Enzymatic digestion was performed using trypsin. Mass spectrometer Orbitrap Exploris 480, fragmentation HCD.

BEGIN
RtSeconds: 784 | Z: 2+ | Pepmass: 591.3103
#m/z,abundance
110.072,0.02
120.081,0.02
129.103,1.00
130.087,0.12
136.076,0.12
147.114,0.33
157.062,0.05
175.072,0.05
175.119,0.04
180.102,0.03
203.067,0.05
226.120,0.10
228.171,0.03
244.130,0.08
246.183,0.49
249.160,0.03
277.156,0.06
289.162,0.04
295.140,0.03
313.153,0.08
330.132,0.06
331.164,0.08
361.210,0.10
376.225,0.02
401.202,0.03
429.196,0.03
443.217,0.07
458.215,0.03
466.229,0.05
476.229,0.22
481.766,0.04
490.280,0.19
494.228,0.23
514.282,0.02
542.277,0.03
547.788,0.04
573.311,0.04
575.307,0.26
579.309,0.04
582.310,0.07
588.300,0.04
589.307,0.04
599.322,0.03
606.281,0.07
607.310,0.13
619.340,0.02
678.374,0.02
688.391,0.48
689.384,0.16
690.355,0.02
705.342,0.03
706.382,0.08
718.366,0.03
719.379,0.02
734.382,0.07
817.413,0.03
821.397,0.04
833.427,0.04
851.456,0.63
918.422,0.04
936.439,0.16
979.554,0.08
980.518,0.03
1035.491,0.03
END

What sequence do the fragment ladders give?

Precursor: m/z 591.3103; charge: 2+; neutral mass: 1180.606 Da.

y fragments, read from the C-terminus, starting with one water and one proton (19.018):
y1 147.114: +128.096 = K
y2 246.183: +99.069 = V
y3 361.210: +115.027 = D
y5 575.307: +214.097 = possibly D + V
y6 688.391: +113.084 = L/I
y7 851.456: +163.065 = Y
y8 979.554: +128.098 = K
Spacing between the final y ion and MH+: 202.06 = possibly A + M, or C + V, or D + S

b fragments, read from the N-terminus, starting with one proton (1.007):
b2 203.067: +202.060 = possibly A + M, or C + V, or D + S
b3 331.164: +128.097 = K
b4 494.228: +163.064 = Y
b5 607.310: +113.082 = L/I
b6 706.382: +99.072 = V
b8 936.439: +230.057 = a gap consistent with D + D
Gap between the last b ion and the whole peptide (MH+, less water): 227.16 = possibly K + V

Joining the ladders at b 706.382 and y 361.210: 115.03 = D

What the steps support is {202.060}KYLVDDVK; they leave the rest open. Any L could be I.

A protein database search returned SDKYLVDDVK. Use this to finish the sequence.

- SD: calculated 202.059, observed 202.060
Its calculated mass is 1180.598 Da, and the precursor gives 1180.606.

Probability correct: 0.99
Peaks accounted for:
129.103: y1-H2O
130.087: y1-NH3
136.076: Y immonium
147.114: y1
175.072: a2
203.067: b2
228.171: y2-H2O
244.130: DK internal
246.183: y2
249.160: YL-CO internal
277.156: YL internal
313.153: b3-H2O
330.132: VDD internal
331.164: b3
361.210: y3
376.225: YLV internal
443.217: LVDD internal
466.229: a4
481.766: y8-NH3^2+
490.280: y8^2+
494.228: b4
547.788: y9^2+
575.307: y5
582.310: precursor-H2O^2+
589.307: b5-H2O
607.310: b5
688.391: y6
706.382: b6
851.456: y7
918.422: b8-H2O
936.439: b8
979.554: y8